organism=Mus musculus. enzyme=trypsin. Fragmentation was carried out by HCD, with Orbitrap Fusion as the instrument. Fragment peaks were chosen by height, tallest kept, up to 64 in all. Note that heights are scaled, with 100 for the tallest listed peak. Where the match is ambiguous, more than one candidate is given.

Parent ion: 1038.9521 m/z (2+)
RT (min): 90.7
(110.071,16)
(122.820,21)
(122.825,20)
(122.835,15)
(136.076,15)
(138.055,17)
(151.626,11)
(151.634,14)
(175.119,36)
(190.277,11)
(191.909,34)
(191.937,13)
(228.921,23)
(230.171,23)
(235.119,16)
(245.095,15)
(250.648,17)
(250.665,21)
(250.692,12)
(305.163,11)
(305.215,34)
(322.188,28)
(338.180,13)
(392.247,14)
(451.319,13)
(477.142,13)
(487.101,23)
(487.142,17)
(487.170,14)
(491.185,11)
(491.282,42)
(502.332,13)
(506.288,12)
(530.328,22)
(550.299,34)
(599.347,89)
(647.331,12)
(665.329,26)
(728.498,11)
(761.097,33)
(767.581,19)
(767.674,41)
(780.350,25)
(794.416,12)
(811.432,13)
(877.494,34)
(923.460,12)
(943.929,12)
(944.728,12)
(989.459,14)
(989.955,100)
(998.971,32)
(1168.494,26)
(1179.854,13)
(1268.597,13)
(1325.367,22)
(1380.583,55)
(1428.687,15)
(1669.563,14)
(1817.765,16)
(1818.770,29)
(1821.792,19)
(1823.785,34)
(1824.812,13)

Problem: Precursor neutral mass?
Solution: A neutral mass of 2075.890 Da follows from (m/z − 1.00728) × 2.

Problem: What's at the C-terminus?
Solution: Residue: arginine (R).

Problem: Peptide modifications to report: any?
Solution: Yes (a TMTpro tag on the N-terminus, phosphorylation on S3 and carbamidomethylation on C7).

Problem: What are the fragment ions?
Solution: [(175.119, "y1+ +R"), (322.188, "y2+ +F"), (550.299, "y4+ +VE"), (665.329, "y5+ +D"), (780.350, "y6+ +D"), (1168.494, "y9+ +LC[Carbamidomethyl]D"), (1380.583, "y11+ +PD"), (530.328, "b2+ +[TMTpro]-PQ"), (305.163, "y2-NH3+"), (599.347, "b3-H3PO4+"), (811.432, "b5-H3PO4+"), (502.332, "a2+"), (989.955, "p-H3PO4++"), (305.215, "cleaved tag")]

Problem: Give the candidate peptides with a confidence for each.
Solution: [TMTpro]-PQS[Phospho]PDLC[Carbamidomethyl]DDDVEFR
Assignment confidence: 99%

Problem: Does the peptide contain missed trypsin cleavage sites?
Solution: No missed sites.

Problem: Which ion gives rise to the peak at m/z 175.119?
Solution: That's y1+ at m/z 175.119, in other words the last residue (R), charge 1+.

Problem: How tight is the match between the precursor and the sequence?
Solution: m/z (calc) = 1038.9489; error = +3.1 ppm.

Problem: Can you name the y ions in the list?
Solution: y1, y2, y4, y5, y6, y9 and y11.